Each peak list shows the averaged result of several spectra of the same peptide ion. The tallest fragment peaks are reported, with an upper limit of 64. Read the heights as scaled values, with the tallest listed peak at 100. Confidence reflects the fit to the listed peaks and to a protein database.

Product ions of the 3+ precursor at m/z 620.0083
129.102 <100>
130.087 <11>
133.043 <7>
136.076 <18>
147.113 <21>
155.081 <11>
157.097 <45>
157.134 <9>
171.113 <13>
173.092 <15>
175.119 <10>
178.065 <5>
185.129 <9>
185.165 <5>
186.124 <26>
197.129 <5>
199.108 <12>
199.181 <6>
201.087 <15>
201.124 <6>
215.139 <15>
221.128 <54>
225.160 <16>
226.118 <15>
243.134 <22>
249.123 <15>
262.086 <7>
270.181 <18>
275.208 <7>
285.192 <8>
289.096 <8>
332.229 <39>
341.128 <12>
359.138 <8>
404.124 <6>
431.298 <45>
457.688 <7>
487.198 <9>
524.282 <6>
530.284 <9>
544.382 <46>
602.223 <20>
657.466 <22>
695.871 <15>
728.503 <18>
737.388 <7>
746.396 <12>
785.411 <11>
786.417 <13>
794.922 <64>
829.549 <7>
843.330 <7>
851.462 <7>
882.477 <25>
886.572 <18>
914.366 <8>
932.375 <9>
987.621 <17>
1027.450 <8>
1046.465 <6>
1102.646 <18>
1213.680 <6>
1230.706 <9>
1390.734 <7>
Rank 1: GVLPTC[+57.0215]QDTGTAIIVGKK [firm, 99%]
Modified residues: carbamidomethylation on C6
Calculated mass: 1857.0030 Da
Share of listed intensity explained: 71%
Bonds covered: 16 of 17
Residues whose order the peaks leave open: G1-V2
Ions assigned:
- 129.102: a2
- 130.087: y1-NH3
- 133.043: imm. C(cam)
- 147.113: y1
- 155.081: int TA-H2O
- 157.097: b2
- 157.134: int AI-CO
- 171.113: int PT-CO
- 173.092: int TA
- 185.129: int AI
- 186.124: int GK
- 199.108: int PT
- 262.086: int TC[+57.0215]
- 270.181: b3
- 275.208: y2
- 285.192: int VGK
- 289.096: int C[+57.0215]Q
- 332.229: y3
- 341.128: int PTC[+57.0215]-H2O
- 359.138: int PTC[+57.0215]
- 404.124: int C[+57.0215]QD
- 431.298: y4
- 487.198: int PTC[+57.0215]Q
- 530.284: y15^3+
- 544.382: y5
- 602.223: int PTC[+57.0215]QD
- 657.466: y6
- 695.871: y13^2+
- 728.503: y7
- 737.388: y14-H2O^2+
- 746.396: y14^2+
- 794.922: y15^2+
- 829.549: y8
- 851.462: y16^2+
- 886.572: y9
- 987.621: y10
- 1102.646: y11
- 1213.680: y12-NH3
- 1230.706: y12
- 1390.734: y13

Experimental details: organism=Escherichia coli. Ion dissociation was performed by HCD.